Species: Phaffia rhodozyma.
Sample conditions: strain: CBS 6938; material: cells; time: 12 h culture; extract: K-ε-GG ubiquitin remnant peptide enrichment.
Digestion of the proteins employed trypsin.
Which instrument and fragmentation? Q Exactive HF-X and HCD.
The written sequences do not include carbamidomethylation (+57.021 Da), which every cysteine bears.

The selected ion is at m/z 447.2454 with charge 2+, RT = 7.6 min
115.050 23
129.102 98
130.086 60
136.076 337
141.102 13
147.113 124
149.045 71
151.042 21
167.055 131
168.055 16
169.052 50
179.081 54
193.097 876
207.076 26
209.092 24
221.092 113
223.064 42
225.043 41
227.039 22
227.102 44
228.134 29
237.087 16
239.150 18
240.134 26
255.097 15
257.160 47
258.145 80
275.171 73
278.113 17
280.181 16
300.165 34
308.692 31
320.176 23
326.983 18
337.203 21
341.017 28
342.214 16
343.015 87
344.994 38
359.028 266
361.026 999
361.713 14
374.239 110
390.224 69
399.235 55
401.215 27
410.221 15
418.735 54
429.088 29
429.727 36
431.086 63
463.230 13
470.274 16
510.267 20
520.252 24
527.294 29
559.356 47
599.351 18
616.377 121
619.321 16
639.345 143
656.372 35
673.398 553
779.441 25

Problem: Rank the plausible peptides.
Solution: GYGK[GG]VQK [almost certain]

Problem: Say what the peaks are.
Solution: y1-H2O 129.10; y1-NH3 130.09; Imm-Y 136.08; y1 147.11; a2 193.10; b2 221.09; int VQ 228.13; y2-H2O 257.16; y2-NH3 258.15; y2 275.17; b3 278.11; int GK[GG] 300.17; y4 2+ 308.69; y5 2+ 337.20; int K[GG]V 342.21; y3 374.24; int GK[GG]V 399.24; y6-NH3 2+ 410.22; y6 2+ 418.74; int YGK[GG] 463.23; int K[GG]VQ 470.27; b4 520.25; int GK[GG]VQ 527.29; y4-NH3 599.35; y4 616.38; b5 619.32; y5-NH3 656.37; y5 673.40

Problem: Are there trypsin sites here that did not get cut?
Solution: Count: 0.

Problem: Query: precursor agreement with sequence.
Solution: The deviation from the calculated m/z of 447.2456 is -0.5 ppm.

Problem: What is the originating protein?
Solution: 60s ribosomal protein l7 (A0A0F7SQN3), residues 159 to 165.